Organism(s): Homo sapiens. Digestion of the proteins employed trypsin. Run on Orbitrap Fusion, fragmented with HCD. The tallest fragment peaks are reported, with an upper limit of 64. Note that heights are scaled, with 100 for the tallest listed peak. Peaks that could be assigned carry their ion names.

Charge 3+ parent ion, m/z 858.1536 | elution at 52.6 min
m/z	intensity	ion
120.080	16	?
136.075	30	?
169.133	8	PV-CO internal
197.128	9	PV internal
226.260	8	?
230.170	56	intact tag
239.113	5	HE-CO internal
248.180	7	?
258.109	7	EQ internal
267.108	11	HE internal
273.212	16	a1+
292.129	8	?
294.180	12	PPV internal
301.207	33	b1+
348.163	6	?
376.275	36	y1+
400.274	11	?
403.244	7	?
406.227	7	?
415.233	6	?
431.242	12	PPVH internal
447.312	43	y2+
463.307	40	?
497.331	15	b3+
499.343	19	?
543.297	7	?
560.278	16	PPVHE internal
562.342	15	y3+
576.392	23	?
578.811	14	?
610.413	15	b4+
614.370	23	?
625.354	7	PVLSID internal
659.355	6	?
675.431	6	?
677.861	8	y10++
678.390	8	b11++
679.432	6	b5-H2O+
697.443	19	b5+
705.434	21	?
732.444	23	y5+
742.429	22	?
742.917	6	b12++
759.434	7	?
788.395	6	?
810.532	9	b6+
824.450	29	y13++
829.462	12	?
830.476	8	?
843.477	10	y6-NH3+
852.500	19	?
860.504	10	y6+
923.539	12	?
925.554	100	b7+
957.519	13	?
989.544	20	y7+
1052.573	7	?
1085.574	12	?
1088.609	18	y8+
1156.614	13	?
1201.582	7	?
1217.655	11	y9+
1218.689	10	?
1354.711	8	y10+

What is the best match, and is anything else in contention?
[+229.1629]-APVLSIDPPVHEVEQGIDAK[+229.1629] (99%)